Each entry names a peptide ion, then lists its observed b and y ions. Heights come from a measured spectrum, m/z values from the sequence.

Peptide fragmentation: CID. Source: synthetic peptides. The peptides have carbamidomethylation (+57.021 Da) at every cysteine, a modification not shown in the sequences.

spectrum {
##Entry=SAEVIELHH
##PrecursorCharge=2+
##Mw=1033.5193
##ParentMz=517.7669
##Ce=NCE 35
m/z (Th);RelativeIntensity;Annotation
156.077;5;y1
159.076;9;b2
288.119;30;b3
293.136;4;y2
324.677;3;y5++
374.211;4;y6++
387.187;27;b4
406.220;16;y3
438.732;27;y7++
440.232;1;b8++
474.251;6;y8++
500.271;17;b5
535.262;37;y4
629.314;6;b6
648.346;100;y5
742.398;3;b7
747.415;42;y6
876.457;15;y7
879.457;15;b8
}

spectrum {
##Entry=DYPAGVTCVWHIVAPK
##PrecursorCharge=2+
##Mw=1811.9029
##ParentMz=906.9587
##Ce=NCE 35
m/z (Th);RelativeIntensity;Annotation
315.203;4;y3
414.271;2;y4
504.209;1;b5
527.355;3;y5
603.277;4;b6
655.358;1;y11++
664.414;6;y6
683.869;6;y12++
704.325;2;b7
767.914;100;y14++
785.380;1;b14++
849.445;37;y15++
850.493;13;y7
949.562;3;y8
963.424;2;b9
1109.592;6;y9
1149.503;2;b10
1210.640;21;y10
1286.562;3;b11
1309.708;2;y11
1366.730;4;y12
1399.646;3;b12
1437.767;2;y13
1498.715;8;b13
1534.820;2;y14
1569.752;10;b14
}

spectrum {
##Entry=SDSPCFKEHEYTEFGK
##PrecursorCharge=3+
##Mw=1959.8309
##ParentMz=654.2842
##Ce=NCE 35
m/z (Th);RelativeIntensity;Annotation
203.066;2;b2
290.098;4;b3
351.203;15;y3
505.733;9;y8++
544.727;11;b9++
581.293;43;y5
609.248;13;b10++
634.301;9;y10++
690.780;2;b11++
707.836;11;y11++
744.356;15;y6
787.851;19;y12++
805.825;13;b13++
836.377;100;y13++
873.399;15;y7
879.893;47;y14++
907.870;9;b15++
951.388;4;b8
}

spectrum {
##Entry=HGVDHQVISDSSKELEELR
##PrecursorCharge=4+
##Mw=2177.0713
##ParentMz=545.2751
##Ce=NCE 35
m/z (Th);RelativeIntensity;Annotation
175.119;5;y1
182.752;1;b5+++
195.088;3;b2
225.438;1;b6+++
258.461;2;b7+++
273.648;10;y4++
288.203;37;y2
294.156;2;b3
330.190;2;y5++
337.654;94;b6++
364.196;6;y9+++
387.188;68;b7++
394.711;1;y6++
409.183;15;b4
417.246;12;y3
431.549;2;y11+++
443.730;21;b8++
458.759;9;y7++
469.244;3;y12+++
487.246;6;b9++
502.275;6;y8++
507.243;7;b14+++
546.242;1;b5
588.276;12;b11++
590.639;10;y15+++
603.304;10;y10++
628.981;4;y16+++
630.966;19;b17+++
631.792;6;b12++
646.820;62;y11++
659.372;25;y5
662.004;4;y17+++
674.300;8;b6
681.011;27;y18+++
695.839;7;b13++
703.362;100;y12++
752.896;67;y13++
760.360;3;b14++
773.369;6;b7
788.415;24;y6
816.926;7;y14++
881.424;2;b16++
886.453;3;b8
916.510;2;y7
945.945;1;b17++
1003.542;1;y8
1090.574;1;y9
}

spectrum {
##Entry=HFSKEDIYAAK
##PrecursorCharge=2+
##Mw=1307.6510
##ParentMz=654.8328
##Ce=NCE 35
m/z (Th);RelativeIntensity;Annotation
285.135;55;b2
289.187;5;y3
452.250;9;y4
500.262;5;b4
565.334;27;y5
581.780;18;b10++
586.303;50;y10++
680.361;9;y6
744.331;23;b6
809.404;14;y7
857.415;5;b7
937.499;14;y8
1020.479;5;b8
1024.531;100;y9
1091.516;14;b9
1162.553;9;b10
1171.599;18;y10
}

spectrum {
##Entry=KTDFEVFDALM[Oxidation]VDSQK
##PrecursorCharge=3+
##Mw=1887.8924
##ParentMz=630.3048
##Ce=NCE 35
m/z (Th);RelativeIntensity;Annotation
275.171;2;y2
345.177;6;b3
360.682;1;b6++
362.203;57;y3
418.713;23;y7++
434.216;4;b7++
454.231;13;y8++
477.230;62;y4
491.729;7;b8++
492.245;12;b4
511.745;9;y9++
527.248;24;b9++
576.299;77;y5
583.790;31;b10++
585.279;18;y10++
621.288;16;b5
634.813;2;y11++
657.308;67;b11++
699.334;3;y12++
706.842;40;b12++
720.356;35;b6
723.334;93;y6
764.355;100;b13++
772.869;1;y13++
807.871;16;b14++
836.418;26;y7
867.425;12;b7
871.901;38;b15++
880.906;2;y15++
907.455;10;y8
982.452;16;b8
1022.482;8;y9
1053.489;37;b9
1166.573;15;b10
1169.551;2;y10
1313.608;1;b11
}

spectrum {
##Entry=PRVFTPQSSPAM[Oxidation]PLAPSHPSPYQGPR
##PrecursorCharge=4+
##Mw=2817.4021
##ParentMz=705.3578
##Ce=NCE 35
m/z (Th);RelativeIntensity;Annotation
349.703;2;b6++
359.188;5;y6++
402.704;1;y7++
413.732;8;b7++
431.883;1;y12+++
451.230;9;y8++
457.252;4;y4
469.577;2;y13+++
500.298;8;b4
501.928;12;y14+++
519.759;1;y9++
549.291;3;b10++
550.940;11;y15+++
563.275;2;y10++
574.619;1;y16+++
584.809;6;b11++
601.346;20;b5
606.970;100;y17+++
611.802;8;y11++
620.315;2;y5
635.981;15;y18+++
639.993;6;b18+++
647.320;6;y12++
658.327;31;b12++
664.991;6;y19+++
672.344;4;b19+++
698.398;4;b6
717.368;4;y6
733.705;1;b21+++
740.029;24;y21+++
752.389;79;y14++
763.395;8;b14++
773.711;7;y22+++
788.060;4;b22+++
798.914;6;b15++
804.400;2;y7
822.734;2;y23+++
825.906;9;y15++
826.457;18;b7
830.746;2;b23+++
849.753;2;b24+++
855.757;2;y24+++
861.425;10;y16++
882.104;2;b25+++
901.453;8;y8
909.951;67;y17++
913.489;5;b8
953.467;7;y18++
959.486;9;b18++
996.983;15;y19++
1000.521;17;b9
1168.611;2;b11
}

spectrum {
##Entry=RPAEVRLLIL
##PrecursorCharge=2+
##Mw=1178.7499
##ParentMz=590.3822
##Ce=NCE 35
m/z (Th);RelativeIntensity;Annotation
245.186;8;y2
254.161;6;b2
325.198;4;b3
355.209;21;b6++
411.751;8;b7++
454.241;54;b4
468.293;48;b8++
512.332;12;y9++
524.835;100;b9++
553.309;6;b5
627.455;4;y5
709.410;2;b6
726.524;65;y6
855.566;6;y7
926.603;12;y8
935.578;4;b8
1023.656;77;y9
}

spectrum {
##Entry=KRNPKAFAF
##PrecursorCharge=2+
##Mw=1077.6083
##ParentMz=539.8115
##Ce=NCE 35
m/z (Th);RelativeIntensity;Annotation
166.086;5;y1
237.123;7;y2
285.203;5;b2
312.701;4;b5++
340.692;1;y6++
348.219;9;b6++
384.192;4;y3
399.246;8;b3
421.753;34;b7++
455.229;2;y4
457.272;100;b8++
475.764;9;y8++
496.299;4;b4
624.394;16;b5
680.377;6;y6
695.431;16;b6
794.420;2;y7
842.500;4;b7
913.537;5;b8
950.521;1;y8
}

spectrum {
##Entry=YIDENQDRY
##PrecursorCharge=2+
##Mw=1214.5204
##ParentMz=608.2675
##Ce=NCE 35
m/z (Th);RelativeIntensity;Annotation
277.155;19;b2
338.182;6;y2
392.182;8;b3
453.209;12;y3
470.194;2;y7++
517.731;16;b8++
521.224;5;b4
526.736;5;y8++
581.268;10;y4
635.267;3;b5
695.311;18;y5
763.326;3;b6
824.353;12;y6
878.353;4;b7
939.380;100;y7
1034.454;3;b8
1052.464;2;y8
}

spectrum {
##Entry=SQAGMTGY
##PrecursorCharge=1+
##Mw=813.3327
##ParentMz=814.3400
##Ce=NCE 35
m/z (Th);RelativeIntensity;Annotation
287.135;2;b3
340.150;13;y3
344.156;3;b4
471.191;11;y4
475.197;55;b5
528.212;17;y5
576.245;74;b6
599.249;100;y6
633.266;55;b7
727.308;1;y7
}

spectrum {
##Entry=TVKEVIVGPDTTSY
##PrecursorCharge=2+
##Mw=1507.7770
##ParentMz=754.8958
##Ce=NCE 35
m/z (Th);RelativeIntensity;Annotation
269.113;4;y2
329.218;2;b3
370.161;1;y3
385.245;1;b7++
458.261;5;b4
471.209;5;y4
519.795;2;b10++
557.329;28;b5
570.319;14;b11++
586.235;2;y5
620.843;4;b12++
654.838;8;y12++
664.359;6;b13++
670.413;55;b6
683.288;20;y6
704.372;5;y13++
740.310;100;y7
769.482;97;b7
826.503;10;b8
839.378;74;y8
952.462;44;y9
1038.583;4;b10
1051.531;3;y10
1139.631;4;b11
1180.573;5;y11
1240.678;11;b12
1308.668;6;y12
}